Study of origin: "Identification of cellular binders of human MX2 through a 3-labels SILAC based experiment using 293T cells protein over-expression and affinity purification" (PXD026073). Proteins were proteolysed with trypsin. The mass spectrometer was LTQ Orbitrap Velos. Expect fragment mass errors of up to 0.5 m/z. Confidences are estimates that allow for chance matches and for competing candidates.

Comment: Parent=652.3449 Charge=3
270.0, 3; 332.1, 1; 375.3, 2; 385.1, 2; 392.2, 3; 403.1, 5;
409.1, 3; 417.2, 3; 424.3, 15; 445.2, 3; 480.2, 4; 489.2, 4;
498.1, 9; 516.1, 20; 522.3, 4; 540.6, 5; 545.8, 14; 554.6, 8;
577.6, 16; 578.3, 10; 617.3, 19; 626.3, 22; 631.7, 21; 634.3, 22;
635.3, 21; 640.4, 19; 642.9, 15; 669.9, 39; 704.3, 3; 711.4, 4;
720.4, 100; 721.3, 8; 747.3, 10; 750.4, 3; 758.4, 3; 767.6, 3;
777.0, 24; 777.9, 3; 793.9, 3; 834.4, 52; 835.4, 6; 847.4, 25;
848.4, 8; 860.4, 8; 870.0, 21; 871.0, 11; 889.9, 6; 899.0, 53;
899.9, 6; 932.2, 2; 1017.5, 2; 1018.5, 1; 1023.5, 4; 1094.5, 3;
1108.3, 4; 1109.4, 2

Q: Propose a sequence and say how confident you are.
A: GTEDITSPHGIPLDLLDR[+6.0201] (secure)

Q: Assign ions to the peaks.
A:
- b3-H2O, 270.0
- b4, 403.1
- y3, 409.1
- y7(2+), 424.3
- b10-H2O(2+), 489.2
- b10(2+) or b5-H2O, 498.1
- b5, 516.1
- y4, 522.3
- b11-H2O(2+), 545.8
- y10(2+), 577.6
- b6, 617.3
- y11(2+), 626.3
- y12(2+), 669.9
- b7, 704.3
- y13(2+), 720.4
- y6, 750.4
- y14(2+), 777.0
- y15(2+), 834.4
- y7, 847.4
- y7 M+1, 848.4
- y16(2+), 899.0
- y9, 1017.5
- y9 M+1, 1018.5
- b11, 1108.3
- b11 M+1, 1109.4

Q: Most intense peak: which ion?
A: The signal at m/z 720.4 is annotated y13(2+): the last 13 residues (TSPHGIPLDLLDR), charge 2+.